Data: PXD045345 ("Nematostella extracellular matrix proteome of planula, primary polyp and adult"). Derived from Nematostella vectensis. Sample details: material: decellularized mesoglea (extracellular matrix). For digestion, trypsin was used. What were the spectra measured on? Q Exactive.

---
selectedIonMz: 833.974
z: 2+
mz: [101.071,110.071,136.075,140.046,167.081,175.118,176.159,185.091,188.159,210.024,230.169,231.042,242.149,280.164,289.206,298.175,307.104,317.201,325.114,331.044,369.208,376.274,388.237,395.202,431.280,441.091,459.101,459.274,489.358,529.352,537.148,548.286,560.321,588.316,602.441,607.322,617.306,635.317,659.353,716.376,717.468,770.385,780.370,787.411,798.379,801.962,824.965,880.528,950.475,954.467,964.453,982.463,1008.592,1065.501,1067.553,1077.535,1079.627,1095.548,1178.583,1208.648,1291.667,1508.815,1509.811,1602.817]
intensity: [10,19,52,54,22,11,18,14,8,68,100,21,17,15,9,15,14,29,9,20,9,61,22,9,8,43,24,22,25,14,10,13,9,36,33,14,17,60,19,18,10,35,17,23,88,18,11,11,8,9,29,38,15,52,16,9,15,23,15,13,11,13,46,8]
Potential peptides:
1. [TMT6plex]-SAAEAGAYDILK[TMT6plex] | 99%
Modified residues: a TMT 6/10/11-plex tag on the N-terminus and a TMT 6/10/11-plex tag on K12; Calculated monoisotopic mass: 1665.9343 Da; Backbone bonds with an ion: 11 of 11; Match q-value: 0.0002; Source protein: Phosphodiesterase (NEMVEDRAFT_v1g218243, A7SVS5); Residues: 34-45; Organism: Nematostella vectensis; Precursor neutral mass: 1665.933 Da; Residues the ladder does not order: none
Marked peaks: 230.169 -> whole tag, 376.274 -> y1, 136.075 -> imm Y, 1065.501 -> b9, 588.316 -> b4, 602.441 -> y3, 317.201 -> b1, 489.358 -> y2, 787.411 -> b7, 388.237 -> b2, 459.274 -> b3, 659.353 -> b5, 716.376 -> b6, 1008.592 -> y7, 1079.627 -> y8, 1178.583 -> b10, 1291.667 -> b11, 880.528 -> y5, 824.965 -> parent-H2O^2+, 717.468 -> y4, 560.321 -> a4, 289.206 -> a1, 950.475 -> b8, 431.280 -> a3